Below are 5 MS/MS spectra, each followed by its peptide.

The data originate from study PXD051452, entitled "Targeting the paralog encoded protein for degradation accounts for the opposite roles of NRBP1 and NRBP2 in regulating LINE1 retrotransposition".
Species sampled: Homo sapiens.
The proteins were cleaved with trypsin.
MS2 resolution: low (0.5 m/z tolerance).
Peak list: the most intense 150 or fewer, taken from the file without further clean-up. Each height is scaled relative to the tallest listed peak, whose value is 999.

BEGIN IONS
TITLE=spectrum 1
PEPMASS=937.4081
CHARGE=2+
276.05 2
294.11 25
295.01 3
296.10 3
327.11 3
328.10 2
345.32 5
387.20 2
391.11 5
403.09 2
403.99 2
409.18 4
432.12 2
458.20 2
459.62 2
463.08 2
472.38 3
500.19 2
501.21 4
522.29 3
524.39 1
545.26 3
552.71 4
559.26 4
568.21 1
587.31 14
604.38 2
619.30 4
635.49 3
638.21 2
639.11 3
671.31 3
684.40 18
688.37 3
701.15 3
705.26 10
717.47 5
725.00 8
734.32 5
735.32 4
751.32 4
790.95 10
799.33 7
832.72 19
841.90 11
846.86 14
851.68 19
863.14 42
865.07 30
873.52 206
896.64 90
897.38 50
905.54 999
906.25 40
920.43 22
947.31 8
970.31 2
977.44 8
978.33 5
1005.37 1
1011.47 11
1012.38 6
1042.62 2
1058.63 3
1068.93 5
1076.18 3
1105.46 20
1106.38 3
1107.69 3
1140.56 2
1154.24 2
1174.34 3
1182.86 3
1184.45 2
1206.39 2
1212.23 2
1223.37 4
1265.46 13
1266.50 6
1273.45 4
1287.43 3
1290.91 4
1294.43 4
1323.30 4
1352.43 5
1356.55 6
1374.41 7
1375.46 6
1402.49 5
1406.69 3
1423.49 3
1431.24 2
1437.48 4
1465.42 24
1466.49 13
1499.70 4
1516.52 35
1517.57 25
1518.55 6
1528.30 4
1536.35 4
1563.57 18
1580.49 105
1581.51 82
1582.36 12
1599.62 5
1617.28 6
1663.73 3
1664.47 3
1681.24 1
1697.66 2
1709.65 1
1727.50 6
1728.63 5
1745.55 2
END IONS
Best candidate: TRELSM(ox)ENQC(cam)SLDM(ox)K 90%
Calculated monoisotopic mass: 1872.8016 Da
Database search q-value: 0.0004
Order taken from the database: T1-N8, C10-L12, M14-K15
Peak labels:
294.11 → y2
897.38 → y7
1105.46 → b9
1465.42 → b12
1580.49 → b13
1106.38 → b9 13C
1466.49 → b12 13C
1581.51 → b13 13C

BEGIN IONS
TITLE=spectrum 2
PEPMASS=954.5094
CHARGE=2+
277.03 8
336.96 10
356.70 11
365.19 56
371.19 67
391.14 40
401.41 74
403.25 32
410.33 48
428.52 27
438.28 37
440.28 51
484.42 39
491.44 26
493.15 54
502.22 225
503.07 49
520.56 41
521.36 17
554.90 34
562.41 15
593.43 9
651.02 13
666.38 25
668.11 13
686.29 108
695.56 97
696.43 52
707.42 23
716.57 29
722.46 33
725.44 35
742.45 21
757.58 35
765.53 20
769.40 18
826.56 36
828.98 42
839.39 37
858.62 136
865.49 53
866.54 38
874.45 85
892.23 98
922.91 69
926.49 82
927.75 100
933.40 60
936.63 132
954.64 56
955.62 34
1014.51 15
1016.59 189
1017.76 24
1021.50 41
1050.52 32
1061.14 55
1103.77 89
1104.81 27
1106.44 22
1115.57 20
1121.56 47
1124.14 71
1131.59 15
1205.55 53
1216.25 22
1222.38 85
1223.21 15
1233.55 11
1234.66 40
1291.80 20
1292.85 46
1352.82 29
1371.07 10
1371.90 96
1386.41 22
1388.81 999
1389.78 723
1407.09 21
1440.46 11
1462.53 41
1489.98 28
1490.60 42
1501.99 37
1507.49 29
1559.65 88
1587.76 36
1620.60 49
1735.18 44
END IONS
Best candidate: TM(ox)TGLPSTSGTTASVVIIR 99%
Calculated monoisotopic mass: 1907.0034 Da
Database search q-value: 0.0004
Order taken from the database: T1-G4, S7-T8, G10-T11, S14-V16, I17-R19
Peak labels:
401.41 → y3
757.58 → y7
858.62 → y8
1016.59 → y10
1103.77 → y11
1291.80 → y13
1388.81 → y14
1501.99 → y15
892.23 → b9
1050.52 → b11
1222.38 → b13
1371.90 → y14-17
502.22 → b5-18
874.45 → b9-18
686.29 → b7-18 or y6
503.07 → b5-18 13C
1017.76 → y10 13C
1104.81 → y11 13C
1223.21 → b13 13C
1389.78 → y14 13C

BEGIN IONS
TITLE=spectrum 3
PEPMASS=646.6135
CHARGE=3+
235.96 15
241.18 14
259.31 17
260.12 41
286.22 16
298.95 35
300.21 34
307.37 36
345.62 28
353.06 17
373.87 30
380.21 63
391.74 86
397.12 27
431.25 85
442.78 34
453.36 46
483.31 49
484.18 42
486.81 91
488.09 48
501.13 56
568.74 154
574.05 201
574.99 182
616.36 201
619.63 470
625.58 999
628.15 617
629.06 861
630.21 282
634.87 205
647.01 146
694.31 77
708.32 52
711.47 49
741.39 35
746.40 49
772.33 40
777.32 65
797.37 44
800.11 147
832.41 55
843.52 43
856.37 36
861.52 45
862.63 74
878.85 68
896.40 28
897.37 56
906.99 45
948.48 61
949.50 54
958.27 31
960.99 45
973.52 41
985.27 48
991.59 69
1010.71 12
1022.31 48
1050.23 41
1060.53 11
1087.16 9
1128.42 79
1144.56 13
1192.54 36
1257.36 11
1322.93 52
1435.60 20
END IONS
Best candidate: M(ox)ERETNGNEDEEGRQK 99%
Calculated monoisotopic mass: 1936.8181 Da
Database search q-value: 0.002
Order taken from the database: M1-N6, G7-N8, E11-G13, Q15-K16
Peak labels:
431.25 → y3
746.40 → y6
373.87 → y6^2
861.52 → y7
777.32 → b6
948.48 → b8
1192.54 → b10
832.41 → b14^2
486.81 → y8-18^2

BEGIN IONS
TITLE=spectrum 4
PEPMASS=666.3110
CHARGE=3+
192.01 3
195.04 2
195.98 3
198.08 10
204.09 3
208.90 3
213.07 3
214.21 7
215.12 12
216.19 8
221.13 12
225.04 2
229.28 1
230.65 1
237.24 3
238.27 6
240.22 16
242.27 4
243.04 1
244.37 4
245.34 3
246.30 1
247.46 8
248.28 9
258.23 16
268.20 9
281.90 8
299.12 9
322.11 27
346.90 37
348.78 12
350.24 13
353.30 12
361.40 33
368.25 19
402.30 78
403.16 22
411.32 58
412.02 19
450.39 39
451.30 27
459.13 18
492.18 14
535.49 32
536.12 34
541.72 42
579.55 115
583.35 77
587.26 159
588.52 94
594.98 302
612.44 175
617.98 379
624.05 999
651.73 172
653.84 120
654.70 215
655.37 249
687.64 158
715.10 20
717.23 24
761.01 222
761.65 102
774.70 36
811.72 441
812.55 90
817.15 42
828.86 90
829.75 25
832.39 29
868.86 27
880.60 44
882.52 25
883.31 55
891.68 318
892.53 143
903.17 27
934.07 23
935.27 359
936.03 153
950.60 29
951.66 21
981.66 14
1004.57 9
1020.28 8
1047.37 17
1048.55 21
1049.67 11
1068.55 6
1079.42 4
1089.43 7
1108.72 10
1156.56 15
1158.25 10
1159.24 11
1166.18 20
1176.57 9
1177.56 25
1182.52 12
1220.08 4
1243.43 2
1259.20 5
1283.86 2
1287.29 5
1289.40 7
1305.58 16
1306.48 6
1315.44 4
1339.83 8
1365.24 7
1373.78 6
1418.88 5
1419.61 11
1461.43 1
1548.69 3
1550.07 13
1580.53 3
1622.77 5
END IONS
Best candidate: GASC(cam)TFAHSQEELEKFR 99%
Calculated monoisotopic mass: 1995.9109 Da
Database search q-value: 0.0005
Order taken from the database: G1-A2, S9-Q10, L13-E14, F16-R17
Peak labels:
322.11 → y2
450.39 → y3
346.90 → y5^2
411.32 → y6^2
950.60 → y7
583.35 → y9^2
651.73 → y10^2
687.64 → y11^2
761.01 → y12^2
811.72 → y13^2
891.68 → y14^2
594.98 → y14^3
935.27 → y15^2
832.39 → b8
774.70 → b14^2
882.52 → y14-18^2
579.55 → y4 or b11-18^2
617.98 → y15-18^3 or y15-17^3
624.05 → b6 or y15^3
951.66 → y7 13C

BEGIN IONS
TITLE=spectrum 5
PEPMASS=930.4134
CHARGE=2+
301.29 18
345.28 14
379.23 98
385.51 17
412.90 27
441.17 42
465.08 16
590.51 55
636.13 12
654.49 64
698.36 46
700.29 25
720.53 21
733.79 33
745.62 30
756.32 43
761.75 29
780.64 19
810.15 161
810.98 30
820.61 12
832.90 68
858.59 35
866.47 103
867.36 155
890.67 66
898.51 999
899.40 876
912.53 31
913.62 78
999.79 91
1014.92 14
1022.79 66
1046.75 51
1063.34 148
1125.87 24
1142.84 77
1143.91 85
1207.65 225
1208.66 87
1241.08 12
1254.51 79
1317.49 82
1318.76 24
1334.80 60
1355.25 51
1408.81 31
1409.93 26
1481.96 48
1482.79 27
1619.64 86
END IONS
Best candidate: IQHM(ox)QPSPQAC(cam)NSAM(ox)K 90%
Calculated monoisotopic mass: 1858.8124 Da
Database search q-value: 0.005
Order taken from the database: I1-Q2, P6-S7, P8-N12, S13-K16
Peak labels:
1022.79 → y9
1334.80 → y12
1481.96 → y13
810.15 → y14^2
379.23 → b3
654.49 → b5
1408.81 → b12
820.61 → b7-18
1046.75 → b9-17
1409.93 → b12 13C
1482.79 → y13 13C